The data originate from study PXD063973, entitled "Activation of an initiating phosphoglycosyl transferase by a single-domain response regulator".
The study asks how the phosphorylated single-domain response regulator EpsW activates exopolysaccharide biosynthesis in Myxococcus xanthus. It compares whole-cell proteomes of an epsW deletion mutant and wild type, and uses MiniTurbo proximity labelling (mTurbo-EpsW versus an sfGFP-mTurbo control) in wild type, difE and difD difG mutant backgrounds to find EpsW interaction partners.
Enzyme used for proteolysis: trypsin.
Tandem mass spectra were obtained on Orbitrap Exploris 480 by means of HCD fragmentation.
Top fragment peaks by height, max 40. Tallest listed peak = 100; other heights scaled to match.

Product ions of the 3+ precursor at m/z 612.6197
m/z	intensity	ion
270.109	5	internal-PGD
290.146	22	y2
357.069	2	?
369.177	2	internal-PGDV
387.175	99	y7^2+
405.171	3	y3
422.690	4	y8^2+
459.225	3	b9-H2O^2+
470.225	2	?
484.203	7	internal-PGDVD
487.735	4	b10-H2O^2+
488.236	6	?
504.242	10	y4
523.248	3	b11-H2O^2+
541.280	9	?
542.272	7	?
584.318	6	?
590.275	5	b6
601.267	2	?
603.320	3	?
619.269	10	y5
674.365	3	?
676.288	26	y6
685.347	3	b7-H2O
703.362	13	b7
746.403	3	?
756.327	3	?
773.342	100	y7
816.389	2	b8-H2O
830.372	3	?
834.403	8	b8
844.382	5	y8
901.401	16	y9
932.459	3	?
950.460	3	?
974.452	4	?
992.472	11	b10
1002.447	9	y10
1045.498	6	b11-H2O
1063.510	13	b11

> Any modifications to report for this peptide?
No modifications to list.

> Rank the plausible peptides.
#1 SKTGTDLMTGAPGDVDDR 99%

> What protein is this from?
Aspartate--tRNA(Asp/Asn) ligase (aspS, Q1D3C3), residues 573 to 590.

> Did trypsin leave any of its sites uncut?
1 in total, after K2.